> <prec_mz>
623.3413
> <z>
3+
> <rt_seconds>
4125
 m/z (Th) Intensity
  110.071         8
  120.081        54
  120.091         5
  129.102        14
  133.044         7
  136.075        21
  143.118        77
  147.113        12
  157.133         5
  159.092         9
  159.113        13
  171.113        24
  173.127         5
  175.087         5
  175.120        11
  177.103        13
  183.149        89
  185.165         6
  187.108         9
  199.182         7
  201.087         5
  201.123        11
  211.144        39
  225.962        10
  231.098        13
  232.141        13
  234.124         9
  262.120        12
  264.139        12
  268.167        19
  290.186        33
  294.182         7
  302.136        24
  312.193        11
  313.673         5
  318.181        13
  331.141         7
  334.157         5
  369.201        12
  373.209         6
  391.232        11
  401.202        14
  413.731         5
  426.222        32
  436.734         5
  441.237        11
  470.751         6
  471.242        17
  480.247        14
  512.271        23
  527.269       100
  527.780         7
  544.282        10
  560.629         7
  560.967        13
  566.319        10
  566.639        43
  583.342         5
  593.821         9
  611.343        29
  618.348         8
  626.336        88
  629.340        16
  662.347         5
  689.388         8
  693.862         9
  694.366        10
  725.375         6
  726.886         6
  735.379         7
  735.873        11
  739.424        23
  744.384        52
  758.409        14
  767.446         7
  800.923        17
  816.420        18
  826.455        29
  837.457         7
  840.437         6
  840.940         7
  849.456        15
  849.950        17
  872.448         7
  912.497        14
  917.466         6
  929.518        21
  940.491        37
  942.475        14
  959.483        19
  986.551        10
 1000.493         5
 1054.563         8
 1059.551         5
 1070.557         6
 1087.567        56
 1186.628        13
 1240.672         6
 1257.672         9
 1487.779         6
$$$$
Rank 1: GLPITEAVFNSLVTGHGR
How sure: 99%
Modifications: none | Chemical formula: C83H134N24O25 | Theoretical neutral mass: 1866.9952 Da | Matched intensity: 71% | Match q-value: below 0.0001 | Neutral mass: 1867.002 Da
Interpreted peaks:
110.07: Imm-H
120.08: Imm-F
143.12: a2
171.11: b2
173.13: internal SL-28
175.12: y1
183.15: internal LP-28
201.09: internal EA
201.12: internal SL
211.14: internal LP
231.10: internal TE
232.14: y2
234.12: internal FN-28
262.12: internal FN
264.14: y5^2+
268.17: b3
294.18: internal PIT-18
302.14: internal TEA
312.19: internal PIT
313.67: y6^2+
318.18: internal AVF
369.20: y3
401.20: internal TEAV
413.73: y8^2+
426.22: y4
441.24: internal PITE
470.75: y9^2+
512.27: internal PITEA
527.27: y5
544.28: y10^2+
566.64: y16^3+
593.82: y11^2+
611.34: b6
626.34: y6
629.34: y12^2+
693.86: y13^2+
694.37: y13^2+ isotope
735.38: y14-18^2+
735.87: y14-17^2+
739.42: y7
744.38: y14^2+
800.92: y15^2+
826.46: y8
840.94: y16-17^2+
849.46: y16^2+
849.95: y16^2+ isotope
940.49: y9
1087.57: y10
1186.63: y11
1257.67: y12
1487.78: y14

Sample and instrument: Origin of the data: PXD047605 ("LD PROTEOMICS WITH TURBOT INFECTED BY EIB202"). Organism of origin: Scophthalmus maximus. Proteins were cut into peptides with trypsin. How were the spectra acquired? On Q Exactive HF, using HCD.